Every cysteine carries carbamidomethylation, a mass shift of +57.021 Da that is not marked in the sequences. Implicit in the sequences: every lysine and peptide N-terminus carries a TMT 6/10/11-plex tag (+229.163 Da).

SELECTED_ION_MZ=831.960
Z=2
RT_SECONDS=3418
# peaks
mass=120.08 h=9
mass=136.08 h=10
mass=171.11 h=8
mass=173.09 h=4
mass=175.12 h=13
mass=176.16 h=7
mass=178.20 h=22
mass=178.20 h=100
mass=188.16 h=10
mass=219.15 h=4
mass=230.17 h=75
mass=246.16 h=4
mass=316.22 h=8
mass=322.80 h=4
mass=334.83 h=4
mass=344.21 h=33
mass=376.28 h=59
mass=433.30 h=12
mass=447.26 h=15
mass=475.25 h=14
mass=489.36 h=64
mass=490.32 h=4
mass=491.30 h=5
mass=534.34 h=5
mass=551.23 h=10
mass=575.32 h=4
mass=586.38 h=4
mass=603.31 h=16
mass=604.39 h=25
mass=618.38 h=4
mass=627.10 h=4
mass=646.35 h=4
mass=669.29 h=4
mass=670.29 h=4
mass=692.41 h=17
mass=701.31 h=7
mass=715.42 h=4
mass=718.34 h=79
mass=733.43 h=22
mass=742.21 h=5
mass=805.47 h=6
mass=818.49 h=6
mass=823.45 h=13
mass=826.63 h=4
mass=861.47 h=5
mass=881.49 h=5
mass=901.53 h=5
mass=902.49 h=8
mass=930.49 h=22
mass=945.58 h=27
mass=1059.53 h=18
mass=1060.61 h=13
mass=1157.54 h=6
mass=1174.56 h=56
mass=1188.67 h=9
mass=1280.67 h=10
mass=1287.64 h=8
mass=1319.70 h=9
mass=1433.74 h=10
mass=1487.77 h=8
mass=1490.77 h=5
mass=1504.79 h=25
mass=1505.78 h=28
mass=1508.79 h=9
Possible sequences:
- NMQDLVEDLK (99%)
Modifications: only the fixed ones; Elemental formula: C66[13C]8H125N15[15N]2O23S; Monoisotopic mass: 1661.9064 Da; Share of listed intensity explained: 61%; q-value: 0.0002; Protein's organism: Homo sapiens; Residues whose order the peaks leave open: L5-V6
Fragment matches:
mz,ion
230.17,whole tag
316.22,a1
344.21,b1
376.28,y1
447.26,a2
475.25,b2
489.36,y2
575.32,a3
586.38,y3-H2O
603.31,b3
604.39,y3
701.31,b4-NH3
715.42,y4-H2O
718.34,b4
733.43,y4
823.45,p-NH3²⁺
902.49,a6
930.49,b6
945.58,y6
1059.53,b7
1060.61,y7
1157.54,b8-NH3
1174.56,b8
1188.67,y8
1287.64,b9
1319.70,y9

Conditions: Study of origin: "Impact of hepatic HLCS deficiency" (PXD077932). The specimen is from Mus musculus. The sample: run type: fraction series; material: liver; genotype: Hlcs floxed; time: 24 h fasted; tmt mix: eGFP-injected control and iCre-injected Hlcs liver knockout; fraction: 2. Digested with trypsin. Tandem mass spectra were obtained on Orbitrap Fusion Lumos by means of HCD fragmentation.